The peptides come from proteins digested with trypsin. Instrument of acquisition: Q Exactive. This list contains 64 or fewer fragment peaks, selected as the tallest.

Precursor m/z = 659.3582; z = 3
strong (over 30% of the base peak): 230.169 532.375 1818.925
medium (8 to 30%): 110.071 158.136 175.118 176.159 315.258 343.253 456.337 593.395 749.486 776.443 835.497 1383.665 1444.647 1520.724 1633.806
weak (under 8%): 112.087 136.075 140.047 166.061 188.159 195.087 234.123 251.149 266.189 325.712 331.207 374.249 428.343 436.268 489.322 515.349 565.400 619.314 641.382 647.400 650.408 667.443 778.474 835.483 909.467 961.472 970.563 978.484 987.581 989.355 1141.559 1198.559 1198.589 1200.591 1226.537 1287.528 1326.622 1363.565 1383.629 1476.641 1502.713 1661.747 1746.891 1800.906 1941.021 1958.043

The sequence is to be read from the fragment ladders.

With a charge of 3+, the precursor at m/z 659.3582 amounts to 1975.053 Da as a neutral molecule.

y series read C-terminus first; origin at water plus a proton (19.018):
y1 175.118: +156.100 = R
y2 532.375: +357.257 = K(+229.16)
y3 647.400: +115.025 = D
y4 776.443: +129.043 = E
y ion 1141.559: +365.116 = an open gap
y ion 1198.589: +57.030 = G
y ion 1383.665: +185.076 = a gap that may be A + N, or G + Q (this step gives no order)
y ion 1520.724: +137.059 = H
y ion 1633.806: +113.082 = L/I
What is left from the last y ion to MH+: 342.25 = L/I with the terminal +229.16

Series: b; read from: N-terminus; start: a proton (1.007):
b1 343.253: +342.246 = L/I with the terminal +229.16
b2 456.337: +113.084 = L/I
b3 593.395: +137.058 = H
b5 778.474: +185.079 = a gap that may be A + N, or G + Q (this step gives no order)
b6 835.497: +57.023 = G

What the steps support is [TMT6plex]-LLH{185.079}G{365.116}EDK[TMT6plex]R; they leave the rest open. L stands for leucine or isoleucine, which have the same mass.

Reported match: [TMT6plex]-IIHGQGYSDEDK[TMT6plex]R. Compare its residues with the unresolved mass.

- GQ: calculated 185.080, observed 185.079
- YSD: calculated 365.122, observed 365.116
The whole peptide comes to 1975.053 Da, against 1975.053 measured.

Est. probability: 0.99
Labelled peaks: 175.118: y1, 532.375: y2, 647.400: y3, 776.443: y4, 1141.559: y7, 1198.589: y8, 1383.665: y10, 1520.724: y11, 1633.806: y12, 343.253: b1, 456.337: b2, 593.395: b3, 325.712: b4^2, 778.474: b5, 835.497: b6, 515.349: y2-17, 961.472: y6-17, 1502.713: y11-18, 315.258: a1, 428.343: a2, 565.400: a3, 195.087: internal HG, 251.149: internal IH, 110.071: H immonium, 112.087: R-17 immonium, 136.075: Y immonium, 230.169: whole tag